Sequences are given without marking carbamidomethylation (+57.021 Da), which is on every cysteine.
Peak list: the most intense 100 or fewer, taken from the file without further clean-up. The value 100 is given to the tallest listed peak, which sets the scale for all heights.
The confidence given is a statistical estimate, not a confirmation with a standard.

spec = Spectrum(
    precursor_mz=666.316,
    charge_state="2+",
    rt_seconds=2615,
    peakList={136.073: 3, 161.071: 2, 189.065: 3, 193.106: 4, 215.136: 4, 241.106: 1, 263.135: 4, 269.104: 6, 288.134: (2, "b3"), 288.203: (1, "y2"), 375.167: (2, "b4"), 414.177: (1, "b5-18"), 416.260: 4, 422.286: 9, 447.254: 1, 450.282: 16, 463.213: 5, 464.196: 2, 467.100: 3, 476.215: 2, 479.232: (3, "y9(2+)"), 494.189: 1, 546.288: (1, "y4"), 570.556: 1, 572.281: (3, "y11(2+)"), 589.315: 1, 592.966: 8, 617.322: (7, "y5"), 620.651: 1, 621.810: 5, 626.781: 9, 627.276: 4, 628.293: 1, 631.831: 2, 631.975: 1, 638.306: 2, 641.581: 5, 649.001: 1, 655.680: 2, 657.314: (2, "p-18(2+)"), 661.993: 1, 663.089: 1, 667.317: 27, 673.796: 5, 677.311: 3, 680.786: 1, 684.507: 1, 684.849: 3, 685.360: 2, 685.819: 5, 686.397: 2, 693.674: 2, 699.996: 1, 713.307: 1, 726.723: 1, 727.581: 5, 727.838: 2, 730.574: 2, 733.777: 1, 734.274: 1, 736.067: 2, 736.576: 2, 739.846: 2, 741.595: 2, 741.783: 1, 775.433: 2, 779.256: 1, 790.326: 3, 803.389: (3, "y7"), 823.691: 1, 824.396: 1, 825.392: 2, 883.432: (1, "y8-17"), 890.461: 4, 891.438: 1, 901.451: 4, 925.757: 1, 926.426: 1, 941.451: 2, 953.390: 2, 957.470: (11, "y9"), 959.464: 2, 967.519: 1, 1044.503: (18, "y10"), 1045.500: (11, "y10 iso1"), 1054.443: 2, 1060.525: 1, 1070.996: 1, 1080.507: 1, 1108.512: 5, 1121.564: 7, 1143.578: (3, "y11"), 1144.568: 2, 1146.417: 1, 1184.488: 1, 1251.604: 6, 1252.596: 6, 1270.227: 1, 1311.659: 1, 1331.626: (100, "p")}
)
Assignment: GMVSGPGEAEEIR
ID confidence: secure
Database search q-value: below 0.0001
Neutral mass: 1330.617 Da
Order not fixed by the main ion series: G1-M2, G5-P6, G7-E8, I12-R13

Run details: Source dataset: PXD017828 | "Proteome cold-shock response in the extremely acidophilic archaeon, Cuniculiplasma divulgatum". Source species: Cuniculiplasma divulgatum. Conditions of this sample: strain: S5 (JCM 30642T); material: cells; medium: modified DSMZ medium 88. Protein cleavage by trypsin.